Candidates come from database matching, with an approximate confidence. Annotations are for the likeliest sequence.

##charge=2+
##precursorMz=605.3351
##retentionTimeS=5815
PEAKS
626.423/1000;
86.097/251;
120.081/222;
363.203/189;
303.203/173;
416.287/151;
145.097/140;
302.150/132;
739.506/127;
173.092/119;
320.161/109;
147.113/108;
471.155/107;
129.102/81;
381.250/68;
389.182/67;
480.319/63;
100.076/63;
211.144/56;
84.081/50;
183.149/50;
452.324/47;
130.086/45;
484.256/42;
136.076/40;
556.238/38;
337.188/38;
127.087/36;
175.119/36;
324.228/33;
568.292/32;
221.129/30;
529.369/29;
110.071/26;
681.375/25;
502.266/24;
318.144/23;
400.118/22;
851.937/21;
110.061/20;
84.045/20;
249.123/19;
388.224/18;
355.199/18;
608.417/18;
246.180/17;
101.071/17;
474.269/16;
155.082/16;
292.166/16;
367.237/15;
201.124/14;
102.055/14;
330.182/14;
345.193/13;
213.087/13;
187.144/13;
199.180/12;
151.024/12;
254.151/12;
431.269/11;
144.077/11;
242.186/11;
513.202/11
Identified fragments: immonium K-NH3 (84.081); immonium L/I (86.097); immonium F (120.081); y1-H2O (129.102); y1-NH3 (130.086); a2 (145.097); y1 (147.113); b2-H2O (155.082); b2 (173.092); internal LP-CO (183.149); internal LP (211.144); internal TF-CO (221.129); y2 (246.180); internal TF (249.123); a3 (292.166); b3-H2O (302.150); y3 (303.203); b3 (320.161); internal LPI (324.228); internal PILG (381.250); internal TFC[Trioxidation] (400.118); y4 (416.287); b4 (471.155); internal PILGV (480.319); internal TFC[Trioxidation]L (513.202); y5 (529.369); y6 (626.423); y7 (739.506)
Candidate: ATFC[Trioxidation]LPILGVK - 90%
PTMs: trioxidation on C4
Formula: C55H92N12O16S
Calculated mass: 1208.6475 Da
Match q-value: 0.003
Protein match: Ribosome biogenesis protein NSA2 homolog (NSA2, O95478)
Residues: 190-200
Organism: Homo sapiens
Neutral mass: 1208.656 Da
Residues the ladder does not order: A1-T2

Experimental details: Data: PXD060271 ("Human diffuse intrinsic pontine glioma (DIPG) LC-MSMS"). The sample material stems from Homo sapiens. Conditions of this sample: material: cells; extract: anti-Flag immunoprecipitation. Proteins were cut into peptides with trypsin. Run on Q Exactive HF, fragmented with HCD.